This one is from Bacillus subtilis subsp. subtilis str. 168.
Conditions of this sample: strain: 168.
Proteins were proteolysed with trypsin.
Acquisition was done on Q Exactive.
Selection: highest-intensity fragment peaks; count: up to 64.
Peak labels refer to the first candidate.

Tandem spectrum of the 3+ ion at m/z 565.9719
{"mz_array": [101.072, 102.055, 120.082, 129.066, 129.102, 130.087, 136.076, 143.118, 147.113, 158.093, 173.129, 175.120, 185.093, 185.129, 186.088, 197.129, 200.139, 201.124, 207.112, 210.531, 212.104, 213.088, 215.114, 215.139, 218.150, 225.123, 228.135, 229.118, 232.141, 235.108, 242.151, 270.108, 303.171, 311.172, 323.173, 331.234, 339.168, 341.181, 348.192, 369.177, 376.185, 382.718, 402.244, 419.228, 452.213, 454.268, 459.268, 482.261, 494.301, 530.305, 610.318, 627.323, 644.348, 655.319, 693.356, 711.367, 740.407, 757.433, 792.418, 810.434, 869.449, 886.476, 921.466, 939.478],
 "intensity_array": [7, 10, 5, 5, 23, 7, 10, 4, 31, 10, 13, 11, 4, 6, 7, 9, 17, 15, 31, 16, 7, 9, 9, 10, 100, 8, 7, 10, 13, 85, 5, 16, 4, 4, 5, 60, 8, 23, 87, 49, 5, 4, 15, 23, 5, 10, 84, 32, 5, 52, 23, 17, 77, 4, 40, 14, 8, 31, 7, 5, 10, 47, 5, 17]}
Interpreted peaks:
m/z 101.072: immonium Q
m/z 102.055: immonium E
m/z 129.066: internal AG
m/z 158.093: y1-NH3
m/z 173.129: internal TV-CO
m/z 175.120: y1
m/z 185.093: a2
m/z 186.088: internal NA
m/z 200.139: internal IN-CO
m/z 201.124: internal TV
m/z 213.088: b2
m/z 215.114: y2-NH3
m/z 228.135: internal IN
m/z 229.118: internal VE
m/z 232.141: y2
m/z 242.151: internal IQ
m/z 270.108: b3
m/z 341.181: a4
m/z 369.177: b4
m/z 402.244: y4
m/z 454.268: a5
m/z 459.268: y5
m/z 482.261: b5
m/z 530.305: y6
m/z 610.318: b6
m/z 627.323: y7-NH3
m/z 644.348: y7
m/z 693.356: b7-H2O
m/z 711.367: b7
m/z 740.407: y8-NH3
m/z 757.433: y8
m/z 792.418: b8-H2O
m/z 810.434: b8
m/z 869.449: y9-NH3
m/z 886.476: y9
m/z 921.466: b9-H2O
m/z 939.478: b9
Top candidate: PDGVIQTVEINAGGIGR, 99%
Modified residues: none | Chemical formula: C72H122N22O25 | Monoisotopic mass: 1694.8951 Da | Error: -0.8 ppm | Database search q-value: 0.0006 | From protein: Alkyl hydroperoxide reductase C (ahpC, P80239) | Protein positions: 127-143 | Species: Bacillus subtilis | Specificity: one end was not made by the enzyme | Residues the ladder does not order: P1-D2, G14-I15